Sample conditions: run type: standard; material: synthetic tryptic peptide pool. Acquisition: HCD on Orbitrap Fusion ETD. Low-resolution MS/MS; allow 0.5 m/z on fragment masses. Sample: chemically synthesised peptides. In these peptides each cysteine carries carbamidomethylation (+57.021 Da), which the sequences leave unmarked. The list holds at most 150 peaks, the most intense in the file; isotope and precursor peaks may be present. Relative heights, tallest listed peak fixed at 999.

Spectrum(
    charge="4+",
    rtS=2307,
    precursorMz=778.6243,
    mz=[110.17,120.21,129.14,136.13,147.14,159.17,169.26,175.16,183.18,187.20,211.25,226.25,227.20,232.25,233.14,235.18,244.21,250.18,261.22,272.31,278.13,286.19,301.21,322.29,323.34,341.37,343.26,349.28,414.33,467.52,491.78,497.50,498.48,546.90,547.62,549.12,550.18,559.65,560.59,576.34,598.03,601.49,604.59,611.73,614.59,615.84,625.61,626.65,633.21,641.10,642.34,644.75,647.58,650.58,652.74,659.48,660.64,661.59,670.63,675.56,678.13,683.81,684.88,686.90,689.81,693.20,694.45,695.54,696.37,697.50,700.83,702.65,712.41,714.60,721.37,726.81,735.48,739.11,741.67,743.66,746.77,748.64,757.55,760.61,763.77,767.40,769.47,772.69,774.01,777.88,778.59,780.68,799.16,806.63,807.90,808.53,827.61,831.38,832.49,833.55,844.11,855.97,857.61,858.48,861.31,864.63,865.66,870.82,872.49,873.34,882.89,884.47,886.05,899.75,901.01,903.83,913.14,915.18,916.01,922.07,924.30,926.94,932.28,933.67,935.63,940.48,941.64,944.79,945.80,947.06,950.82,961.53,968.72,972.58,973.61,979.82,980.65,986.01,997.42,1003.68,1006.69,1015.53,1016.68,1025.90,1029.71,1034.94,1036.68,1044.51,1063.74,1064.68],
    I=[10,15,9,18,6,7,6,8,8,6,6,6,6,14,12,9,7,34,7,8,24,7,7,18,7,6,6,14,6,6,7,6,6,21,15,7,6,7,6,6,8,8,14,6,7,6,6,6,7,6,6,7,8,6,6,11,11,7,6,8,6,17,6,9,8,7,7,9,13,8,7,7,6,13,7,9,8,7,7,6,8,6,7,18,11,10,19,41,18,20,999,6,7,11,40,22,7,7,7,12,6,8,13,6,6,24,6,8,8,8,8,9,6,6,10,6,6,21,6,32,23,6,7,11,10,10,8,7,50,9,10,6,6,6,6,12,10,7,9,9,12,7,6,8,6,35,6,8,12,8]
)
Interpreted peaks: 175.16 = y(1) | 272.31 = y(2) | 343.26 = y(3) | 414.33 = y(4) | 659.48 = y(7) | 772.69 = y(16) 2+ | 807.90 = y(17) 2+ | 864.63 = y(18) 2+ | 915.18 = y(19) 2+ | 986.01 = y(21) 2+ | 1034.94 = y(22) 2+ | 922.07 = y(27) 3+ | 945.80 = y(28) 3+ | 278.13 = b(2) | 349.28 = b(3) | 913.14 = b(17) 2+ | 683.81 = b(19) 3+ | 769.47 = b(22) 3+ | 250.18 = a(2) | 110.17 = imm(H) | 120.21 = imm(F) | 136.13 = imm(Y)
ID: NYAFTM[Oxidation]HYPAATLAGAQSHGSIFSGTAAPR 0.99
Chemical formula: C138H203N39O42S; Bonds covered: 16 of 29; Precursor neutral mass: 3110.468 Da; Residues whose order the peaks leave open: N1-Y2, F4-Y8, G15-Q17, S18-H19, G20-I22, S24-T26